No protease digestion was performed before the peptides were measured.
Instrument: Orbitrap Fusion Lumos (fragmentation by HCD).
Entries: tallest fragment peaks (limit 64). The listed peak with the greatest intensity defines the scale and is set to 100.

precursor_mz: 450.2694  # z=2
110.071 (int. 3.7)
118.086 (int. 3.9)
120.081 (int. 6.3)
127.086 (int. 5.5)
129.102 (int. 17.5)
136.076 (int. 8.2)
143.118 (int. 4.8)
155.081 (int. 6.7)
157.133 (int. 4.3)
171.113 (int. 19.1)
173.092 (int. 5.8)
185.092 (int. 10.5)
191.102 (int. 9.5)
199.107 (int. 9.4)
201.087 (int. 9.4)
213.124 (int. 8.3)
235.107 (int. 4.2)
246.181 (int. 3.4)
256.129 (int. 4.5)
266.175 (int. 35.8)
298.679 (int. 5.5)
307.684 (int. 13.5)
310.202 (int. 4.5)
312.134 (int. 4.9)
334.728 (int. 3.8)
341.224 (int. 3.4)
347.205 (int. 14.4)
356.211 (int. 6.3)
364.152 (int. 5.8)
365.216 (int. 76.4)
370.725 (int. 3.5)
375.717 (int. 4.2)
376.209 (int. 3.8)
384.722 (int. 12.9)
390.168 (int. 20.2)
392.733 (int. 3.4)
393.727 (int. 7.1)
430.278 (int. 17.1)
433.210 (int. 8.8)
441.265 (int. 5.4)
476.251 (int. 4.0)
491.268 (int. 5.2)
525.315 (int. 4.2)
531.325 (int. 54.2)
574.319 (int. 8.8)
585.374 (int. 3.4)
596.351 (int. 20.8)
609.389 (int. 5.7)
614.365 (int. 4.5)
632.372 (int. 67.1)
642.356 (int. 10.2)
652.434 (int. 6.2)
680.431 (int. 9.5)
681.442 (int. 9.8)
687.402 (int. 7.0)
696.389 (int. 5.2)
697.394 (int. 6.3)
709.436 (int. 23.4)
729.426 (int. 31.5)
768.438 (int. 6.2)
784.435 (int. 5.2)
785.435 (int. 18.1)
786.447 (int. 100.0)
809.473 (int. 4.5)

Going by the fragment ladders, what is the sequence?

With a charge of 2+, the precursor at m/z 450.2694 amounts to 898.524 Da as a neutral molecule.

y series (read from the C-terminus; start 19.018, water plus a proton):
y(n) 430.278: +411.260 = a stretch of undetermined residues
y(n) 531.325: +101.047 = T
y(n) 632.372: +101.047 = T
y(n) 729.426: +97.054 = P
y(n) 786.447: +57.021 = G
Last y -> MH+ (whole peptide): 113.08 = L/I

Beginning at a proton (1.007), read the b ions from the N-terminus:
b2 171.113: +170.106 = maybe A + V, or G + L/I; order not shown
b(n) 697.394: +526.281 = a stretch of undetermined residues
b(n) 768.438: +71.044 = A
From the final b ion to the whole peptide (MH+ minus water): 113.08 = L/I

Between the cleavages of b 697.394 and y 430.278, by the precursor mass: 227.13 = maybe A + R, or L/I + N, or Q + V; order not shown

Reading, N- to C-terminus: LGPTT<227.13>AL (unresolved stretches are given as masses). L stands for leucine or isoleucine, which have the same mass.

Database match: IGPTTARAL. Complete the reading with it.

The gap of 227.13 is AR, calculated 227.138.
The peptide's calculated mass is 898.524 Da.

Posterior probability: 0.99
Ion assignments:
ion	m/z
y4	430.278
y5	531.325
y6	632.372
y7	729.426
y7++	365.216
y8	786.447
y8++	393.727
b2	171.113
b7	697.394
b8	768.438
b8++	384.722
y6-H2O	614.365
y6-H2O++	307.684
y7-H2O++	356.211
b8-H2O++	375.717
b8-NH3++	376.209
a2	143.118
precursor-H2O++	441.265
int GP-CO	127.086
int GP	155.081
int TA	173.092
int PT	199.107
int GPT	256.129